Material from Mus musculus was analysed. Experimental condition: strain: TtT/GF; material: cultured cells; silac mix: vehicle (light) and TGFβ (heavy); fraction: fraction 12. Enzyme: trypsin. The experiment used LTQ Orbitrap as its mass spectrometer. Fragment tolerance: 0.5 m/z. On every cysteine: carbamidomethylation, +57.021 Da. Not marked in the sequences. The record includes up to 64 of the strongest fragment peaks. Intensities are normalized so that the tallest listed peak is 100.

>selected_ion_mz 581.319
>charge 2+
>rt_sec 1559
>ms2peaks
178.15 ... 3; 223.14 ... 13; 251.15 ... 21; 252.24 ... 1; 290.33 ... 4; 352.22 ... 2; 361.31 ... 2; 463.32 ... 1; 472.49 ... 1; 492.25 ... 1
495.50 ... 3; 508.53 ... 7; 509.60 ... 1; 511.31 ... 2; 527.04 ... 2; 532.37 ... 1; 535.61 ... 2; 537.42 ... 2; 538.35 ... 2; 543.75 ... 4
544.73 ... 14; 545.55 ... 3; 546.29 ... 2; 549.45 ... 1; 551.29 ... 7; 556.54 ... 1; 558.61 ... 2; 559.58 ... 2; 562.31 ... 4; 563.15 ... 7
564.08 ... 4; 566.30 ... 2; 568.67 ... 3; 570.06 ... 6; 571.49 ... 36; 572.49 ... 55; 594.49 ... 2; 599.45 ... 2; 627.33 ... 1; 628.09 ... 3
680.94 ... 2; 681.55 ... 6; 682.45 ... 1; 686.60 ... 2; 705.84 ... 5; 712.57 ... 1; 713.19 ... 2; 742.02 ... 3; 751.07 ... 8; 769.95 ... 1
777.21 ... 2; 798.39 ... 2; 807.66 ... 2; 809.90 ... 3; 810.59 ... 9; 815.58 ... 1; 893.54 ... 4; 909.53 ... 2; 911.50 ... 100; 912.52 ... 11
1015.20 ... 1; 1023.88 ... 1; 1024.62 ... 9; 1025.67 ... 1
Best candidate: HITESVNSIR(+6), secure, 99%
Mods: a heavy SILAC label on R10; Molecular formula: C42[13C]6H82N16O17; Species: Mus musculus; Observed mass: 1160.623 Da
Annotation:
911.50 → y8+
572.49 → parent-H2O++
251.15 → b2+
223.14 → a2+
912.52 → y8+ isotope
1024.62 → y9+
810.59 → y7+
681.55 → y6+
893.54 → y8-H2O+
495.50 → y4+
594.49 → y5+
682.45 → y6+ isotope
1025.67 → y9+ isotope